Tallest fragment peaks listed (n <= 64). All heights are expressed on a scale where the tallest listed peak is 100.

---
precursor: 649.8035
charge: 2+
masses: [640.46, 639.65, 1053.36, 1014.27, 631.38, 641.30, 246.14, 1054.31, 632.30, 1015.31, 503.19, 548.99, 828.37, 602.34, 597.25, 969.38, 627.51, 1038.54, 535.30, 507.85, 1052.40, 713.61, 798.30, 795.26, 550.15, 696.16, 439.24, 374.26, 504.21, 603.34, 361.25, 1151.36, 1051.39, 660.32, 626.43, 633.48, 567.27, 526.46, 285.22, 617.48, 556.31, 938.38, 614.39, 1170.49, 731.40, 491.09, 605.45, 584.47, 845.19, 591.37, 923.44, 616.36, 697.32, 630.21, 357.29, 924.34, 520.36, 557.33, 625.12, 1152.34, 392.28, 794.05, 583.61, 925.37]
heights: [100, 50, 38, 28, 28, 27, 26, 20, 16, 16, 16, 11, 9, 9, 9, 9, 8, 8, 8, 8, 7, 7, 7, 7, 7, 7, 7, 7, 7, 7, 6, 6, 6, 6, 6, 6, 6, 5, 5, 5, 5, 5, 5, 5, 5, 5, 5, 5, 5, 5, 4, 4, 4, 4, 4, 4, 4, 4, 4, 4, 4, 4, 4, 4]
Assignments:
y2 246.14
b3 285.22
y3 361.25
y5 639.65
prec-18(2+) 640.46
b6 660.32
b8 938.38
y8 1014.27
y8 isotope 1015.31
b9 1053.36
b9 isotope 1054.31
y10 1170.49
Best hit: KGVPYDYDDAR
Certainty: high, 99%
Precursor error: -1.1 ppm
Explained intensity: 45%
Backbone bonds with an ion: 5 of 10
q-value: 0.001
Neutral mass: 1297.592 Da
Order not fixed by the main ion series: G2-V3, P4-D6, Y7-D8, A10-R11

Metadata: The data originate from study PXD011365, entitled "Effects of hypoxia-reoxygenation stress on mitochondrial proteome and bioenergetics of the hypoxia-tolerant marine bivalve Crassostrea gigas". Biological source: Magallana gigas. Proteins were cut into peptides with trypsin. Fragment tolerance: 0.5 m/z.